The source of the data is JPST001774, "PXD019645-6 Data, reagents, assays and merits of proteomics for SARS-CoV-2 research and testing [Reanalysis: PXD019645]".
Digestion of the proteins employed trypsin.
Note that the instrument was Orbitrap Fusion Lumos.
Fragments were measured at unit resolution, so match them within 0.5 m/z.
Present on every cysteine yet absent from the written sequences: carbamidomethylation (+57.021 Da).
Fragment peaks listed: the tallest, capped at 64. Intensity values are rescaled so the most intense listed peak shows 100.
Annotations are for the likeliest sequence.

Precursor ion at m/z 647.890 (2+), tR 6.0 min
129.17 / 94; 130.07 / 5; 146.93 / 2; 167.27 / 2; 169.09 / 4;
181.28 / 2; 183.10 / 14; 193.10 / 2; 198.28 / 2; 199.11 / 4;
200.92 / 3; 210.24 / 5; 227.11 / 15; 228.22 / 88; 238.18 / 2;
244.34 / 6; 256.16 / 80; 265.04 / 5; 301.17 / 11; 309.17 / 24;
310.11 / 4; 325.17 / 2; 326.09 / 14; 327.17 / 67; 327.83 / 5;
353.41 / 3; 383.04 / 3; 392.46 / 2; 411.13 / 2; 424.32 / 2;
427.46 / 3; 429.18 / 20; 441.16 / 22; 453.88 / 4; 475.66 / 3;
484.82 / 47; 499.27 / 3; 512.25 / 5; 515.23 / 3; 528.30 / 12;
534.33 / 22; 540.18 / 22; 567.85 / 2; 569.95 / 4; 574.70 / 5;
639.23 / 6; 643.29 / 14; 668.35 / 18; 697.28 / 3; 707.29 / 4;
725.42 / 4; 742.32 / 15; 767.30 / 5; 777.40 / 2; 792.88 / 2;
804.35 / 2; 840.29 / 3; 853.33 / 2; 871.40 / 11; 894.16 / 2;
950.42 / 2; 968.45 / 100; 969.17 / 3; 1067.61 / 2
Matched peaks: y1-H2O at 129.17, y1 at 146.93, y2-NH3 at 227.11, b2 at 228.22, y3 at 301.17, b3-H2O at 309.17, b3 at 327.17, y4-H2O at 411.13, y4 at 429.18, y9++ at 484.82, y5 at 528.30, y10++ at 534.33, y6 at 643.29, y7-NH3 at 725.42, y7 at 742.32, b7 at 767.30, y8-H2O at 853.33, y8 at 871.40, y9-H2O at 950.42, y9 at 968.45, y10 at 1067.61
Proposed peptides:
* VKVPEVDVKGPK (confidence 0.99)
Modified residues: none
Calculated monoisotopic mass: 1293.7656 Da
Neutral mass: 1293.765 Da